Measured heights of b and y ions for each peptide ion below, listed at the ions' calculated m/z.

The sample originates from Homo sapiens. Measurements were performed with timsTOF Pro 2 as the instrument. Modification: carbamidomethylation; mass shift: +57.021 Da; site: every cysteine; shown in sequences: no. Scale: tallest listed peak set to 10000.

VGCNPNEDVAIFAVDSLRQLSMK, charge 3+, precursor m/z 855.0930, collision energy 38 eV
- mz:317.1278 int:1884 ion:b3
- mz:431.1707 int:2935 ion:b4
- mz:481.7762 int:3152 ion:y8++
- mz:528.2235 int:3950 ion:b5
- mz:624.3425 int:4421 ion:y11++
- mz:642.2664 int:4385 ion:b6
- mz:771.3090 int:1703 ion:b7
- mz:839.4714 int:4602 ion:y15++
- mz:886.3359 int:2137 ion:b8
- mz:896.9849 int:9673 ion:y16++
- mz:961.5062 int:2573 ion:y17++
- mz:1067.0541 int:10000 ion:y19++
- mz:1077.5721 int:2500 ion:y9
- mz:1124.0756 int:1594 ion:y20++
- mz:1176.6405 int:2211 ion:y10
- mz:1232.6016 int:3950 ion:y22++
- mz:1387.6311 int:1305 ion:b13
- mz:1394.7461 int:652 ion:y12

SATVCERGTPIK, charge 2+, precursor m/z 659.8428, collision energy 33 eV
- mz:357.2496 int:10000 ion:y3
- mz:458.2973 int:7803 ion:y4
- mz:671.4199 int:8535 ion:y6
- mz:804.3669 int:5366 ion:b7
- mz:960.4931 int:8291 ion:y8
- mz:962.4360 int:5122 ion:b9
- mz:1059.5615 int:4473 ion:y9
- mz:1160.6093 int:4146 ion:y10
- mz:1172.5729 int:4229 ion:b11

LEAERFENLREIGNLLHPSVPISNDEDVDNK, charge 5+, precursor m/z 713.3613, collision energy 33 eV
- mz:261.1557 int:9673 ion:y2
- mz:590.2780 int:4575 ion:y5
- mz:694.3519 int:6665 ion:b11++
- mz:716.3336 int:6274 ion:y13++
- mz:719.3206 int:5557 ion:y6
- mz:834.3476 int:4380 ion:y7
- mz:836.4261 int:10000 ion:b14++
- mz:875.4258 int:8301 ion:b7
- mz:948.3905 int:6211 ion:y8
- mz:1018.0396 int:5557 ion:b17++
- mz:1035.4225 int:3660 ion:y9

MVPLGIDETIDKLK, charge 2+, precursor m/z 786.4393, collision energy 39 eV
- mz:498.2745 int:6772 ion:b5
- mz:503.3188 int:6855 ion:y4
- mz:717.4505 int:7178 ion:y6
- mz:846.4931 int:4114 ion:y7
- mz:961.5201 int:10000 ion:y8
- mz:1074.6041 int:6772 ion:y9
- mz:1131.6256 int:5405 ion:y10
- mz:1244.7096 int:5244 ion:y11
- mz:1341.7625 int:8389 ion:y12

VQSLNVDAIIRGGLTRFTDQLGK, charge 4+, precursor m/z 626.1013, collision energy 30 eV
- mz:228.1343 int:4656 ion:b2
- mz:315.1663 int:3218 ion:b3
- mz:445.2769 int:8794 ion:y4
- mz:618.3408 int:10000 ion:y11++
- mz:808.4199 int:3735 ion:y7
- mz:931.0181 int:8105 ion:y17++
- mz:971.5471 int:7183 ion:b18++
- mz:1037.5739 int:4426 ion:y19++